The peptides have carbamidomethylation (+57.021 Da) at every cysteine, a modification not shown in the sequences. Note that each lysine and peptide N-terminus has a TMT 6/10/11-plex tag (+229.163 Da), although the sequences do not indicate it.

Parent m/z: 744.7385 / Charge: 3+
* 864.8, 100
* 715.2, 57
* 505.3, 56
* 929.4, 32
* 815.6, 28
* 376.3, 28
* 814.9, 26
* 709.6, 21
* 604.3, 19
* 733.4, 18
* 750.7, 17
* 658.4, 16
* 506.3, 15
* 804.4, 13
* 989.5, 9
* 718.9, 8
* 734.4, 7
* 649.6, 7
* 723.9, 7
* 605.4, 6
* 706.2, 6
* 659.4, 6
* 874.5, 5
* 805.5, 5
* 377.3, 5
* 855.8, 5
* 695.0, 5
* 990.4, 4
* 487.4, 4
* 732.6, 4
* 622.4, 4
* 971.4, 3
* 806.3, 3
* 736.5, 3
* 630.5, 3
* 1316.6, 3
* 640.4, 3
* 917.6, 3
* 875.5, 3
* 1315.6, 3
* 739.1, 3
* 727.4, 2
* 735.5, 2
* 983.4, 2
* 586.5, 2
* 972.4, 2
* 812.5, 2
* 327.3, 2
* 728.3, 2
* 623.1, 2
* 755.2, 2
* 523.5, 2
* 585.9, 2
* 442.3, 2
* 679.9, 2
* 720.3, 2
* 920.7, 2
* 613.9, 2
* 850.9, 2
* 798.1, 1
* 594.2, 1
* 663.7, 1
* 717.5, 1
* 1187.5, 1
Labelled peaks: 376.3 -> y1 | 505.3 -> y2 | 604.3 -> y3 | 733.4 -> y4 | 804.4 -> y5 | 917.6 -> y6 | 622.4 -> y9++ | 658.4 -> b4 | 874.5 -> b6 | 989.5 -> b7 | 1187.5 -> b9 | 1315.6 -> b10 | 715.2 -> b11++ | 750.7 -> b12++ | 814.9 -> b13++ | 864.8 -> b14++ | 929.4 -> b15++ | 487.4 -> y2-H2O | 640.4 -> b4-H2O | 727.4 -> b5-H2O | 971.4 -> b7-H2O | 377.3 -> y1 M+1 | 506.3 -> y2 M+1 | 605.4 -> y3 M+1 | 659.4 -> b4 M+1 | 734.4 -> y4 M+1 | 805.5 -> y5 M+1 | 875.5 -> b6 M+1 | 972.4 -> b7-H2O M+1 | 990.4 -> b7 M+1
What it could be:
1. LESVSEDPTQLAEVEK (prob. 99%)
PTMs: only the fixed ones; Formula: C91[13C]8H164N20[15N]2O35; Theoretical neutral mass: 2231.1939 Da; Error: -0.1 ppm; Explained intensity: 77%; Backbone bonds with an ion: 10 of 15; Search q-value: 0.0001; Protein's organism: Mus musculus

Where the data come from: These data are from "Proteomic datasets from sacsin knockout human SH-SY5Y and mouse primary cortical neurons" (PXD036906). Sampled organism(s): Mus musculus. Enzyme used for proteolysis: trypsin. Tandem mass spectra were obtained by CID. Fragments were measured at unit resolution, so match them within 0.5 m/z.